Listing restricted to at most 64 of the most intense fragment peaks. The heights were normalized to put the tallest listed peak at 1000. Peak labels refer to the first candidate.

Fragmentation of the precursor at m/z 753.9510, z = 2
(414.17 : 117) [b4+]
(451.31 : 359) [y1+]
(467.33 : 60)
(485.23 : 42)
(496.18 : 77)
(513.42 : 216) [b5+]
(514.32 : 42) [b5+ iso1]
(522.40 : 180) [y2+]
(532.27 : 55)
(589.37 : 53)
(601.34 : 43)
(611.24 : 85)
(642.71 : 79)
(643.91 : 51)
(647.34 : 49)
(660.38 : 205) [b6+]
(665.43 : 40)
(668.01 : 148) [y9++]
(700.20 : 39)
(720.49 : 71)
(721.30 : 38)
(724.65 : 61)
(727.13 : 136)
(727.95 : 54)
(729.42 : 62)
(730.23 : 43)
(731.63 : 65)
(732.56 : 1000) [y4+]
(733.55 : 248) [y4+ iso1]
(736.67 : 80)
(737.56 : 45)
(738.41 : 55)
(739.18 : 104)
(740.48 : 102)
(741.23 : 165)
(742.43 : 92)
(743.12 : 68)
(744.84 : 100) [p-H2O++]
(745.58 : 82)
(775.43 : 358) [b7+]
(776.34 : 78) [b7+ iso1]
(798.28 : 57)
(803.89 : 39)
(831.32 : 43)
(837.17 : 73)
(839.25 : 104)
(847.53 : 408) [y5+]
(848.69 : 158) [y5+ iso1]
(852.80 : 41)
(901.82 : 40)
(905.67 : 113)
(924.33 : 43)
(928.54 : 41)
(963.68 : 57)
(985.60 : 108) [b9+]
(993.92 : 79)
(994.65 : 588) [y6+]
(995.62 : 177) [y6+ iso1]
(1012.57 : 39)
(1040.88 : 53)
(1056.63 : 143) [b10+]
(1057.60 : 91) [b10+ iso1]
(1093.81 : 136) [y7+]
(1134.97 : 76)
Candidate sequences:
- TALQVFDPLAK(tmtpro) - 0.99
Mods: a TMTpro tag on K11 | Molecular formula: C64[13C]7H116N14[15N]2O19 | Mass error: +6.4 ppm | Matched intensity: 63% | Cleavages seen: 7 of 10 | Protein: Synaptojanin-2 (SYNJ2, O15056) | Protein positions: 1485-1495 | Stretches of unproven order: T1-A2, L3-Q4, P8-L9

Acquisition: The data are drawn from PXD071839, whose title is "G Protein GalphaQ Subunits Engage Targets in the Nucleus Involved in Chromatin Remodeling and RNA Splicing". The sample was prepared from Homo sapiens. Sample conditions: strain: HEK293A; material: cells; extract: streptavidin pulldown of biotinylated proteins; multiplexed conditions: Galphaq(Q209L)-TurboID, Galphaq(wild type)-TurboID, TurboID-CaaX control. Digest: trypsin. Note that the data were acquired on Orbitrap Fusion with CID fragmentation. MS2 resolution: low (0.5 m/z tolerance).